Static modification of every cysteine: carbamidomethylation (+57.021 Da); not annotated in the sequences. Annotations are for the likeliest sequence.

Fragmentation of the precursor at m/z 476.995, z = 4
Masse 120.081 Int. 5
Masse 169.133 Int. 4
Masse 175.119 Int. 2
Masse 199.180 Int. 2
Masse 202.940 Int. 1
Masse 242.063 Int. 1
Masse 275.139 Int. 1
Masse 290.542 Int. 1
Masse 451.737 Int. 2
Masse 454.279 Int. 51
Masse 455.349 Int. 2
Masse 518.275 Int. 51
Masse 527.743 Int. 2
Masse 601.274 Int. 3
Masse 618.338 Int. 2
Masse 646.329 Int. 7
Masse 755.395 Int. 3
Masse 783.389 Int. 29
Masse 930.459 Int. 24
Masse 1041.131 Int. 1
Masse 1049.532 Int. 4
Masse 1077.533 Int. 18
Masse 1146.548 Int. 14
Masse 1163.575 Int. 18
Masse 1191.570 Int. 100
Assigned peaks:
175.119,y1
518.275,y4
646.329,b6
783.389,b7
930.459,b8
1077.533,b9
1191.570,b10
454.279,y4-CH4SO
618.338,a6
755.395,a7
1049.532,a9
1163.575,a10
120.081,F immonium
Ranking:
1. DRFGGLHFFNPVPVM(ox)R | 90%
Modified residues: oxidation on M15; Molecular formula: C88H129N25O21S; Residues whose order the peaks leave open: D1-L6, P11-V12, P13-M15

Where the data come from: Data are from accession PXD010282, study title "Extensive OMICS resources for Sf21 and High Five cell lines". Species in the dataset: Spodoptera frugiperda and Trichoplusia ni. Protease: trypsin. These are deconvoluted peaks, so an ion of higher charge, the precursor included, can appear at its 1+ m/z.